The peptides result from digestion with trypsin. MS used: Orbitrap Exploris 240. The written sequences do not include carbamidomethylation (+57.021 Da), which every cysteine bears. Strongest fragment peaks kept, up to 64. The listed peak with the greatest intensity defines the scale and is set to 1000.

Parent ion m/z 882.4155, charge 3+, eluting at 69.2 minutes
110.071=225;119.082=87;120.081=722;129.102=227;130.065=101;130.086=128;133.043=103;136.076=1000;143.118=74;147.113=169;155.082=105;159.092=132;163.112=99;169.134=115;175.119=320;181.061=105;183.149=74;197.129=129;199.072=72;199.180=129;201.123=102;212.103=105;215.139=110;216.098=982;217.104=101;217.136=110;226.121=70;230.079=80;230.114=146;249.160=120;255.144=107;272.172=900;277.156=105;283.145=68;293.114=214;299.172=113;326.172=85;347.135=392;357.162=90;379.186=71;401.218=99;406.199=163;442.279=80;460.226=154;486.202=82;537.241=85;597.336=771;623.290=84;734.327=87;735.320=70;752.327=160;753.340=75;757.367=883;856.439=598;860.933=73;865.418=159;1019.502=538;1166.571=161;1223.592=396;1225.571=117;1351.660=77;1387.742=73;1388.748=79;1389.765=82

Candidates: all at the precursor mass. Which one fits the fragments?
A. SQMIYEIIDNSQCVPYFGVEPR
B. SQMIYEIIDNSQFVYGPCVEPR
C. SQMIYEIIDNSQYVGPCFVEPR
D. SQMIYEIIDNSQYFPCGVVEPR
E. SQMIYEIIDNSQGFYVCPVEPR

It is E, SQMIYEIIDNSQGFYVCPVEPR.

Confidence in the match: 99%
Assigned peaks: 120.081 [F immonium], 133.043 [C(cam) immonium], 136.076 [Y immonium], 169.134 [int PV-CO], 175.119 [y1], 197.129 [int PV], 199.072 [b2-NH3], 216.098 [b2], 230.079 [int DN], 249.160 [int IY-CO], 255.144 [y2-NH3], 272.172 [y2], 277.156 [int IY], 293.114 [int YE], 299.172 [y5²⁺], 326.172 [int PVE], 347.135 [b3], 357.162 [int VCP], 379.186 [y6²⁺], 401.218 [y3], 406.199 [int IYE], 460.226 [b4], 486.202 [int CPVE], 537.241 [int MIYE], 597.336 [y5], 623.290 [b5], 734.327 [b6-H2O], 752.327 [b6], 757.367 [y6], 856.439 [y7], 865.418 [b7], 1019.502 [y8], 1166.571 [y9], 1223.592 [y10], 1351.660 [y11]